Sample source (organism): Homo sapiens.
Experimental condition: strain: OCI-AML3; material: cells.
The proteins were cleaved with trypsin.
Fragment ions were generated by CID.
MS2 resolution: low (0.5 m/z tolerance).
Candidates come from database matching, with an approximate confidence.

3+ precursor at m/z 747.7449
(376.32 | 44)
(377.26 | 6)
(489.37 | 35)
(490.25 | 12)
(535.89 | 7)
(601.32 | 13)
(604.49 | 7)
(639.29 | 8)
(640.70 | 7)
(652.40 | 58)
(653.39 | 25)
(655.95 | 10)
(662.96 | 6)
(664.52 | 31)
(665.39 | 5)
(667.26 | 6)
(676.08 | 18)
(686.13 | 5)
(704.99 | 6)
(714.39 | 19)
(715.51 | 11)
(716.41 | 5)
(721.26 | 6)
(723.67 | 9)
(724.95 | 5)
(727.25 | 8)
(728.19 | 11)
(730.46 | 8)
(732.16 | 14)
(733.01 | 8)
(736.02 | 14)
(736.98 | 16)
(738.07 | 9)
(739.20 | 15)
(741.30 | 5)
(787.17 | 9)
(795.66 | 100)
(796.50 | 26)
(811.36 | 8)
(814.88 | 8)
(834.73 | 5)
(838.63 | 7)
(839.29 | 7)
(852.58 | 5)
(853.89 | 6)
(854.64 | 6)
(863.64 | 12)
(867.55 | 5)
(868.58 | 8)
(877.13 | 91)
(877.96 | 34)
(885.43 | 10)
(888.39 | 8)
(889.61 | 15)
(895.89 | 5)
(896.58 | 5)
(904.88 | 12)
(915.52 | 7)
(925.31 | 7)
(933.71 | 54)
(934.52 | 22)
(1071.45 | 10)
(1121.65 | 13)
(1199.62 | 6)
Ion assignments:
376.32,y1+
489.37,y2+
652.40,y3+
736.02,y10++
601.32,b3+
714.39,b4+
885.43,b6+
1071.45,b8+
1199.62,b9+
664.52,b10++
795.66,b12++
877.13,b13++
933.71,b14++
896.58,y5-H2O+
867.55,b6-H2O+
736.98,b11-H2O++
377.26,y1+ iso1
490.25,y2+ iso1
653.39,y3+ iso1
715.51,b4+ iso1
Top hit: (tmt)-EEIIGNGEQQYVYLK(tmt)
Match confidence: 0.99
Theoretical neutral mass: 2240.2094 Da; Precursor error: +1.5 ppm; Matched intensity: 57%; Bond coverage: 10 of 14; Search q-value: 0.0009; Source protein: Endoribonuclease LACTB2 (LACTB2, Q53H82)